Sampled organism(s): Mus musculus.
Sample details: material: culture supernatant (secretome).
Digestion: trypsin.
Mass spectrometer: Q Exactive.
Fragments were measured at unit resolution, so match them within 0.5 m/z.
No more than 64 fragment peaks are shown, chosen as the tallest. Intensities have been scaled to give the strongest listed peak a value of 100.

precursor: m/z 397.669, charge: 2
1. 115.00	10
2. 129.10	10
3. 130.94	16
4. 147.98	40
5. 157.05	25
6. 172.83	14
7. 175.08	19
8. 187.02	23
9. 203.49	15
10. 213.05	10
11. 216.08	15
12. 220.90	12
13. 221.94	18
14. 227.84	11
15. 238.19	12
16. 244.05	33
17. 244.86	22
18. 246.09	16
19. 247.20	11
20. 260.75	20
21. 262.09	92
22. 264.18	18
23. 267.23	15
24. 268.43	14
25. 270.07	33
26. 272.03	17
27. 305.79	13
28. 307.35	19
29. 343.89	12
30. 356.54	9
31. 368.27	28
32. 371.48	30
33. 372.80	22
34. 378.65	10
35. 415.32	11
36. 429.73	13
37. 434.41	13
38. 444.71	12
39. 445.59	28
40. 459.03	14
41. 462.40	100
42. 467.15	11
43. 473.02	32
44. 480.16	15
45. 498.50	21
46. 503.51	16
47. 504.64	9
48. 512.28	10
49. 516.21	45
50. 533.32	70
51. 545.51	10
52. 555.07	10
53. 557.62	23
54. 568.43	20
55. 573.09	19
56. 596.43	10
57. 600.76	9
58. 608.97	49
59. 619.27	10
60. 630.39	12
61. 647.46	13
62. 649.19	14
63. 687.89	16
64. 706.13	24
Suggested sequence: ADQFANE (high, 95%)
Modifications: none
Calculated monoisotopic mass: 793.3242 Da
Bond coverage: 5 of 6
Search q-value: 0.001
From protein: Serum amyloid A-3 protein (Saa3, P04918)
Protein positions: 96-102
Residues whose order the peaks leave open: A1-D2
Matched peaks:
ion	m/z
y1	147.98
b2	187.02
y2	262.09
b4	462.40
y4	480.16
b5	533.32